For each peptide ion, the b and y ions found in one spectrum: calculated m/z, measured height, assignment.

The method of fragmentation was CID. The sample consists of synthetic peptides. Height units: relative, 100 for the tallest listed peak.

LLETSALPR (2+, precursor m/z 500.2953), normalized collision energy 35
mass = 175.1190 | i = 2 | annotation = y1
mass = 227.1754 | i = 33 | annotation = b2
mass = 228.6501 | i = 1 | annotation = y4++
mass = 272.1661 | i = 37 | annotation = y5++
mass = 272.1717 | i = 37 | annotation = y2
mass = 322.6899 | i = 1 | annotation = y6++
mass = 356.2180 | i = 13 | annotation = b3
mass = 385.2558 | i = 23 | annotation = y3
mass = 387.2112 | i = 6 | annotation = y7++
mass = 443.7533 | i = 3 | annotation = y8++
mass = 456.2929 | i = 24 | annotation = y4
mass = 457.2657 | i = 17 | annotation = b4
mass = 543.3250 | i = 21 | annotation = y5
mass = 544.2977 | i = 15 | annotation = b5
mass = 615.3348 | i = 13 | annotation = b6
mass = 644.3726 | i = 38 | annotation = y6
mass = 728.4189 | i = 22 | annotation = b7
mass = 773.4152 | i = 100 | annotation = y7
mass = 825.4716 | i = 1 | annotation = b8
mass = 886.4993 | i = 2 | annotation = y8

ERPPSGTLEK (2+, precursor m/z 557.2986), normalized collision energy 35
mass = 276.1554 | i = 7 | annotation = y2
mass = 286.1510 | i = 26 | annotation = b2
mass = 312.6586 | i = 1 | annotation = b6++
mass = 317.6740 | i = 1 | annotation = y6++
mass = 363.1825 | i = 1 | annotation = b7++
mass = 366.2003 | i = 1 | annotation = y7++
mass = 383.2037 | i = 1 | annotation = b3
mass = 389.2395 | i = 4 | annotation = y3
mass = 414.7267 | i = 9 | annotation = y8++
mass = 419.7245 | i = 6 | annotation = b8++
mass = 480.2565 | i = 1 | annotation = b4
mass = 484.2458 | i = 10 | annotation = b9++
mass = 490.2871 | i = 1 | annotation = y4
mass = 492.7773 | i = 100 | annotation = y9++
mass = 547.3086 | i = 3 | annotation = y5
mass = 567.2885 | i = 2 | annotation = b5
mass = 624.3100 | i = 2 | annotation = b6
mass = 634.3406 | i = 1 | annotation = y6
mass = 725.3577 | i = 9 | annotation = b7
mass = 731.3934 | i = 3 | annotation = y7
mass = 828.4462 | i = 73 | annotation = y8
mass = 838.4418 | i = 32 | annotation = b8
mass = 967.4843 | i = 46 | annotation = b9
mass = 984.5472 | i = 1 | annotation = y9

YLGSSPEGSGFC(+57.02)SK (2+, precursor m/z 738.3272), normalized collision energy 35
mass = 234.1448 | i = 1 | annotation = y2
mass = 277.1547 | i = 10 | annotation = b2
mass = 334.1761 | i = 6 | annotation = b3
mass = 371.6631 | i = 1 | annotation = y7++
mass = 394.1755 | i = 6 | annotation = y3
mass = 421.2082 | i = 4 | annotation = b4
mass = 436.1844 | i = 1 | annotation = y8++
mass = 484.7108 | i = 8 | annotation = y9++
mass = 508.2402 | i = 11 | annotation = b5
mass = 528.2267 | i = 4 | annotation = y10++
mass = 541.2439 | i = 3 | annotation = y4
mass = 598.2654 | i = 11 | annotation = y5
mass = 600.2535 | i = 15 | annotation = y12++
mass = 605.2930 | i = 1 | annotation = b6
mass = 656.7955 | i = 7 | annotation = y13++
mass = 685.2974 | i = 4 | annotation = y6
mass = 734.3356 | i = 1 | annotation = b7
mass = 742.3188 | i = 3 | annotation = y7
mass = 791.3570 | i = 2 | annotation = b8
mass = 871.3615 | i = 4 | annotation = y8
mass = 878.3890 | i = 3 | annotation = b9
mass = 935.4105 | i = 1 | annotation = b10
mass = 968.4142 | i = 100 | annotation = y9
mass = 1055.4463 | i = 28 | annotation = y10
mass = 1082.4789 | i = 3 | annotation = b11
mass = 1142.4783 | i = 9 | annotation = y11
mass = 1199.4998 | i = 59 | annotation = y12
mass = 1242.5095 | i = 4 | annotation = b12
mass = 1312.5837 | i = 1 | annotation = y13
mass = 1329.5416 | i = 1 | annotation = b13

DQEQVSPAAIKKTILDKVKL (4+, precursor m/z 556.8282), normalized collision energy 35
mass = 163.1249 | i = 1 | annotation = y4+++
mass = 180.1363 | i = 1 | annotation = y3++
mass = 201.4672 | i = 2 | annotation = y5+++
mass = 239.1619 | i = 1 | annotation = y6+++
mass = 244.0928 | i = 10 | annotation = b2
mass = 244.1838 | i = 10 | annotation = y4++
mass = 260.1969 | i = 1 | annotation = y2
mass = 353.2375 | i = 1 | annotation = y9+++
mass = 358.2393 | i = 1 | annotation = y6++
mass = 359.2653 | i = 1 | annotation = y3
mass = 373.1354 | i = 4 | annotation = b3
mass = 395.9358 | i = 1 | annotation = y10+++
mass = 432.5700 | i = 1 | annotation = b12+++
mass = 433.6305 | i = 1 | annotation = y11+++
mass = 457.3095 | i = 1 | annotation = y12+++
mass = 465.3051 | i = 1 | annotation = y8++
mass = 466.2525 | i = 2 | annotation = b13+++
mass = 480.9886 | i = 2 | annotation = y13+++
mass = 487.3603 | i = 2 | annotation = y4
mass = 501.1940 | i = 3 | annotation = b4
mass = 513.3395 | i = 9 | annotation = y14+++
mass = 529.3526 | i = 3 | annotation = y9++
mass = 541.6419 | i = 1 | annotation = b15+++
mass = 542.3502 | i = 44 | annotation = y15+++
mass = 579.9843 | i = 1 | annotation = b16+++
mass = 584.3038 | i = 1 | annotation = b11++
mass = 593.4001 | i = 1 | annotation = y10++
mass = 600.2624 | i = 4 | annotation = b5
mass = 602.3872 | i = 1 | annotation = y5
mass = 622.6826 | i = 1 | annotation = b17+++
mass = 649.9421 | i = 4 | annotation = y11++
mass = 655.7054 | i = 100 | annotation = b18+++
mass = 661.0734 | i = 22 | annotation = y18+++
mass = 685.4607 | i = 2 | annotation = y12++
mass = 687.2944 | i = 1 | annotation = b6
mass = 698.4037 | i = 5 | annotation = b19+++
mass = 698.8752 | i = 2 | annotation = b13++
mass = 715.4713 | i = 1 | annotation = y6
mass = 720.9792 | i = 3 | annotation = y13++
mass = 755.4172 | i = 1 | annotation = b14++
mass = 769.5056 | i = 13 | annotation = y14++
mass = 784.3472 | i = 1 | annotation = b7
mass = 811.9592 | i = 1 | annotation = b15++
mass = 813.0217 | i = 8 | annotation = y15++
mass = 828.5553 | i = 1 | annotation = y7
mass = 855.3843 | i = 1 | annotation = b8
mass = 862.5558 | i = 6 | annotation = y16++
mass = 869.4727 | i = 1 | annotation = b16++
mass = 926.4214 | i = 1 | annotation = b9
mass = 926.5851 | i = 1 | annotation = y17++
mass = 929.6030 | i = 1 | annotation = y8
mass = 933.5202 | i = 1 | annotation = b17++
mass = 983.0544 | i = 1 | annotation = b18++
mass = 1039.5055 | i = 1 | annotation = b10
mass = 1057.6980 | i = 1 | annotation = y9
mass = 1167.6005 | i = 1 | annotation = b11
mass = 1737.9381 | i = 1 | annotation = b16

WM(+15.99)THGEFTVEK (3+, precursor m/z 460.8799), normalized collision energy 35
mass = 147.1128 | i = 7 | annotation = y1
mass = 188.1155 | i = 1 | annotation = y3++
mass = 238.6394 | i = 5 | annotation = y4++
mass = 276.1554 | i = 5 | annotation = y2
mass = 286.6179 | i = 6 | annotation = b4++
mass = 312.1736 | i = 5 | annotation = y5++
mass = 315.1287 | i = 4 | annotation = b5++
mass = 334.1220 | i = 6 | annotation = b2
mass = 375.2238 | i = 10 | annotation = y3
mass = 379.6500 | i = 9 | annotation = b6++
mass = 405.2056 | i = 6 | annotation = y7++
mass = 435.1697 | i = 3 | annotation = b3
mass = 453.1842 | i = 4 | annotation = b7++
mass = 473.7351 | i = 10 | annotation = y8++
mass = 476.2715 | i = 16 | annotation = y4
mass = 503.7080 | i = 3 | annotation = b8++
mass = 524.2589 | i = 33 | annotation = y9++
mass = 553.2422 | i = 3 | annotation = b9++
mass = 572.2286 | i = 5 | annotation = b4
mass = 597.7766 | i = 100 | annotation = y10++
mass = 617.7635 | i = 7 | annotation = b10++
mass = 623.3399 | i = 22 | annotation = y5
mass = 629.2501 | i = 1 | annotation = b5
mass = 752.3825 | i = 3 | annotation = y6
mass = 758.2927 | i = 2 | annotation = b6
mass = 809.4039 | i = 13 | annotation = y7
mass = 905.3610 | i = 1 | annotation = b7
mass = 946.4629 | i = 2 | annotation = y8
mass = 1006.4088 | i = 1 | annotation = b8
mass = 1105.4772 | i = 1 | annotation = b9

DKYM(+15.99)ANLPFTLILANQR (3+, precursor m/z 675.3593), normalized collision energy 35
mass = 204.0999 | i = 1 | annotation = b3++
mass = 209.1139 | i = 1 | annotation = y3++
mass = 244.1292 | i = 1 | annotation = b2
mass = 277.6176 | i = 1 | annotation = b4++
mass = 301.1745 | i = 1 | annotation = y5++
mass = 303.1775 | i = 5 | annotation = y2
mass = 313.1361 | i = 1 | annotation = b5++
mass = 357.7165 | i = 4 | annotation = y6++
mass = 370.1576 | i = 1 | annotation = b6++
mass = 407.1925 | i = 1 | annotation = b3
mass = 414.2585 | i = 2 | annotation = y7++
mass = 417.2205 | i = 62 | annotation = y3
mass = 426.6996 | i = 1 | annotation = b7++
mass = 464.7823 | i = 2 | annotation = y8++
mass = 475.2260 | i = 1 | annotation = b8++
mass = 488.2576 | i = 100 | annotation = y4
mass = 538.3166 | i = 1 | annotation = y9++
mass = 548.7603 | i = 1 | annotation = b9++
mass = 554.2279 | i = 3 | annotation = b4
mass = 586.8430 | i = 5 | annotation = y10++
mass = 599.2841 | i = 9 | annotation = b10++
mass = 601.3416 | i = 76 | annotation = y5
mass = 625.2650 | i = 4 | annotation = b5
mass = 643.3850 | i = 4 | annotation = y11++
mass = 655.8261 | i = 25 | annotation = b11++
mass = 700.4064 | i = 1 | annotation = y12++
mass = 712.3682 | i = 44 | annotation = b12++
mass = 714.4257 | i = 36 | annotation = y6
mass = 735.9250 | i = 1 | annotation = y13++
mass = 739.3079 | i = 6 | annotation = b6
mass = 768.9102 | i = 98 | annotation = b13++
mass = 804.4287 | i = 86 | annotation = b14++
mass = 809.4427 | i = 1 | annotation = y14++
mass = 827.5098 | i = 5 | annotation = y7
mass = 852.3920 | i = 17 | annotation = b7
mass = 861.4502 | i = 13 | annotation = b15++
mass = 890.9744 | i = 1 | annotation = y15++
mass = 925.4795 | i = 12 | annotation = b16++
mass = 928.5574 | i = 4 | annotation = y8
mass = 949.4448 | i = 1 | annotation = b8
mass = 1075.6259 | i = 1 | annotation = y9
mass = 1096.5132 | i = 3 | annotation = b9
mass = 1172.6786 | i = 1 | annotation = y10
mass = 1197.5609 | i = 3 | annotation = b10
mass = 1285.7627 | i = 1 | annotation = y11
mass = 1310.6449 | i = 5 | annotation = b11
mass = 1423.7290 | i = 1 | annotation = b12
mass = 1536.8131 | i = 1 | annotation = b13
mass = 1607.8502 | i = 1 | annotation = b14

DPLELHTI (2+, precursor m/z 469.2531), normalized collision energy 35
mass = 132.1019 | i = 1 | annotation = y1
mass = 213.0870 | i = 24 | annotation = b2
mass = 233.1496 | i = 15 | annotation = y2
mass = 242.1499 | i = 1 | annotation = y4++
mass = 306.6712 | i = 1 | annotation = y5++
mass = 326.1711 | i = 55 | annotation = b3
mass = 353.1819 | i = 5 | annotation = b6++
mass = 363.2133 | i = 44 | annotation = y6++
mass = 370.2085 | i = 28 | annotation = y3
mass = 403.7058 | i = 43 | annotation = b7++
mass = 411.7396 | i = 54 | annotation = y7++
mass = 455.2137 | i = 68 | annotation = b4
mass = 483.2926 | i = 68 | annotation = y4
mass = 568.2977 | i = 16 | annotation = b5
mass = 612.3351 | i = 100 | annotation = y5
mass = 705.3566 | i = 18 | annotation = b6
mass = 725.4192 | i = 58 | annotation = y6
mass = 806.4043 | i = 9 | annotation = b7
mass = 822.4720 | i = 1 | annotation = y7

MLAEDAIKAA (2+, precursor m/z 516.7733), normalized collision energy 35
mass = 161.0921 | i = 8 | annotation = y2
mass = 237.1577 | i = 1 | annotation = y5++
mass = 245.1318 | i = 22 | annotation = b2
mass = 289.1870 | i = 20 | annotation = y3
mass = 316.1689 | i = 9 | annotation = b3
mass = 359.1925 | i = 2 | annotation = y7++
mass = 394.7111 | i = 6 | annotation = y8++
mass = 402.2711 | i = 10 | annotation = y4
mass = 436.7310 | i = 18 | annotation = b8++
mass = 445.2115 | i = 8 | annotation = b4
mass = 451.2531 | i = 6 | annotation = y9++
mass = 472.2495 | i = 100 | annotation = b9++
mass = 473.3082 | i = 9 | annotation = y5
mass = 560.2385 | i = 6 | annotation = b5
mass = 588.3351 | i = 12 | annotation = y6
mass = 631.2756 | i = 9 | annotation = b6
mass = 717.3777 | i = 11 | annotation = y7
mass = 744.3597 | i = 35 | annotation = b7
mass = 788.4149 | i = 64 | annotation = y8
mass = 872.4546 | i = 28 | annotation = b8
mass = 901.4989 | i = 7 | annotation = y9
mass = 943.4918 | i = 3 | annotation = b9

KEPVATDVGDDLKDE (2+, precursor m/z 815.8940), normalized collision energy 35
mass = 258.1448 | i = 7 | annotation = b2
mass = 263.0874 | i = 2 | annotation = y2
mass = 355.1976 | i = 1 | annotation = b3
mass = 371.1925 | i = 1 | annotation = b7++
mass = 391.1823 | i = 16 | annotation = y3
mass = 396.1745 | i = 1 | annotation = y7++
mass = 445.7087 | i = 1 | annotation = y8++
mass = 449.2375 | i = 1 | annotation = b9++
mass = 454.2660 | i = 13 | annotation = b4
mass = 503.2222 | i = 1 | annotation = y9++
mass = 504.2664 | i = 33 | annotation = y4
mass = 525.3031 | i = 11 | annotation = b5
mass = 553.7460 | i = 1 | annotation = y10++
mass = 564.2644 | i = 1 | annotation = b11++
mass = 589.2646 | i = 1 | annotation = y11++
mass = 619.2933 | i = 23 | annotation = y5
mass = 626.3508 | i = 11 | annotation = b6
mass = 684.8539 | i = 9 | annotation = b13++
mass = 687.3252 | i = 51 | annotation = y13++
mass = 734.3203 | i = 9 | annotation = y6
mass = 741.3777 | i = 48 | annotation = b7
mass = 742.3674 | i = 75 | annotation = b14++
mass = 751.8465 | i = 12 | annotation = y14++
mass = 791.3417 | i = 38 | annotation = y7
mass = 840.4462 | i = 21 | annotation = b8
mass = 890.4102 | i = 56 | annotation = y8
mass = 897.4677 | i = 5 | annotation = b9
mass = 1005.4371 | i = 23 | annotation = y9
mass = 1012.4946 | i = 31 | annotation = b10
mass = 1106.4847 | i = 31 | annotation = y10
mass = 1127.5215 | i = 64 | annotation = b11
mass = 1177.5219 | i = 41 | annotation = y11
mass = 1240.6056 | i = 63 | annotation = b12
mass = 1276.5903 | i = 4 | annotation = y12
mass = 1368.7006 | i = 4 | annotation = b13
mass = 1373.6431 | i = 100 | annotation = y13
mass = 1483.7275 | i = 1 | annotation = b14
mass = 1502.6857 | i = 9 | annotation = y14

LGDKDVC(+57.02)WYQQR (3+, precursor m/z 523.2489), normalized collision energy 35
mass = 171.1128 | i = 3 | annotation = b2
mass = 175.1190 | i = 6 | annotation = y1
mass = 207.6210 | i = 2 | annotation = b4++
mass = 216.1217 | i = 4 | annotation = y3++
mass = 265.1345 | i = 1 | annotation = b5++
mass = 286.1397 | i = 4 | annotation = b3
mass = 297.6534 | i = 19 | annotation = y4++
mass = 303.1775 | i = 20 | annotation = y2
mass = 314.6687 | i = 2 | annotation = b6++
mass = 390.6930 | i = 27 | annotation = y5++
mass = 394.6840 | i = 39 | annotation = b7++
mass = 414.2347 | i = 11 | annotation = b4
mass = 431.2361 | i = 85 | annotation = y3
mass = 470.7083 | i = 26 | annotation = y6++
mass = 487.7237 | i = 49 | annotation = b8++
mass = 520.2426 | i = 1 | annotation = y7++
mass = 529.2617 | i = 4 | annotation = b5
mass = 569.2553 | i = 40 | annotation = b9++
mass = 594.2994 | i = 100 | annotation = y4
mass = 628.3301 | i = 22 | annotation = b6
mass = 633.2846 | i = 20 | annotation = b10++
mass = 641.8035 | i = 7 | annotation = y9++
mass = 697.3139 | i = 15 | annotation = b11++
mass = 699.3170 | i = 37 | annotation = y10++
mass = 727.8277 | i = 76 | annotation = y11++
mass = 780.3787 | i = 57 | annotation = y5
mass = 788.3607 | i = 41 | annotation = b7
mass = 940.4094 | i = 2 | annotation = y6
mass = 974.4400 | i = 17 | annotation = b8
mass = 1039.4778 | i = 2 | annotation = y7
mass = 1137.5034 | i = 3 | annotation = b9
mass = 1154.5048 | i = 1 | annotation = y8
mass = 1265.5619 | i = 1 | annotation = b10

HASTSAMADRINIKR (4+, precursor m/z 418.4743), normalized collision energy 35
mass = 152.1106 | i = 1 | annotation = y2++
mass = 175.1190 | i = 3 | annotation = y1
mass = 177.4518 | i = 1 | annotation = y4+++
mass = 199.0951 | i = 1 | annotation = b4++
mass = 209.1033 | i = 3 | annotation = b2
mass = 215.1465 | i = 1 | annotation = y5+++
mass = 242.6112 | i = 1 | annotation = b5++
mass = 265.6741 | i = 1 | annotation = y4++
mass = 267.1802 | i = 4 | annotation = y6+++
mass = 278.1297 | i = 1 | annotation = b6++
mass = 296.1353 | i = 1 | annotation = b3
mass = 303.2139 | i = 1 | annotation = y2
mass = 305.5225 | i = 1 | annotation = y7+++
mass = 322.2161 | i = 1 | annotation = y5++
mass = 329.2016 | i = 7 | annotation = y8+++
mass = 343.4908 | i = 1 | annotation = b10+++
mass = 343.6500 | i = 1 | annotation = b7++
mass = 372.8817 | i = 34 | annotation = y9+++
mass = 379.1685 | i = 3 | annotation = b8++
mass = 381.1855 | i = 1 | annotation = b11+++
mass = 396.5608 | i = 13 | annotation = y10+++
mass = 397.1830 | i = 13 | annotation = b4
mass = 400.2667 | i = 3 | annotation = y6++
mass = 425.5714 | i = 1 | annotation = y11+++
mass = 456.8945 | i = 1 | annotation = b13+++
mass = 457.7802 | i = 11 | annotation = y7++
mass = 484.2150 | i = 11 | annotation = b5
mass = 493.2987 | i = 100 | annotation = y8++
mass = 511.9437 | i = 4 | annotation = y14+++
mass = 514.7325 | i = 1 | annotation = b10++
mass = 530.3409 | i = 1 | annotation = y4
mass = 555.2521 | i = 21 | annotation = b6
mass = 558.8190 | i = 40 | annotation = y9++
mass = 571.2746 | i = 1 | annotation = b11++
mass = 594.3375 | i = 7 | annotation = y10++
mass = 628.2960 | i = 1 | annotation = b12++
mass = 637.8535 | i = 4 | annotation = y11++
mass = 643.4250 | i = 1 | annotation = y5
mass = 684.8381 | i = 1 | annotation = b13++
mass = 686.2927 | i = 3 | annotation = b7
mass = 688.3774 | i = 1 | annotation = y12++
mass = 731.8934 | i = 1 | annotation = y13++
mass = 757.3298 | i = 1 | annotation = b8
mass = 872.3567 | i = 1 | annotation = b9

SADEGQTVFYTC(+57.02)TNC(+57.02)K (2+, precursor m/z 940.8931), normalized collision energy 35
mass = 274.1034 | i = 1 | annotation = b3
mass = 307.1435 | i = 2 | annotation = y2
mass = 403.1460 | i = 2 | annotation = b4
mass = 421.1864 | i = 4 | annotation = y3
mass = 460.1674 | i = 1 | annotation = b5
mass = 522.2341 | i = 5 | annotation = y4
mass = 588.2260 | i = 4 | annotation = b6
mass = 596.7599 | i = 1 | annotation = y9++
mass = 647.2838 | i = 1 | annotation = y10++
mass = 682.2647 | i = 16 | annotation = y5
mass = 689.2737 | i = 4 | annotation = b7
mass = 711.3130 | i = 1 | annotation = y11++
mass = 739.8238 | i = 1 | annotation = y12++
mass = 783.3124 | i = 36 | annotation = y6
mass = 788.3421 | i = 21 | annotation = b8
mass = 804.3451 | i = 4 | annotation = y13++
mass = 861.8585 | i = 3 | annotation = y14++
mass = 897.3771 | i = 2 | annotation = y15++
mass = 935.4105 | i = 1 | annotation = b9
mass = 946.3757 | i = 7 | annotation = y7
mass = 1093.4441 | i = 100 | annotation = y8
mass = 1098.4739 | i = 9 | annotation = b10
mass = 1192.5126 | i = 18 | annotation = y9
mass = 1199.5215 | i = 4 | annotation = b11
mass = 1293.5602 | i = 21 | annotation = y10
mass = 1359.5521 | i = 2 | annotation = b12
mass = 1421.6188 | i = 2 | annotation = y11
mass = 1460.5999 | i = 3 | annotation = b13
mass = 1478.6403 | i = 6 | annotation = y12
mass = 1574.6428 | i = 2 | annotation = b14
mass = 1607.6829 | i = 1 | annotation = y13
mass = 1734.6735 | i = 2 | annotation = b15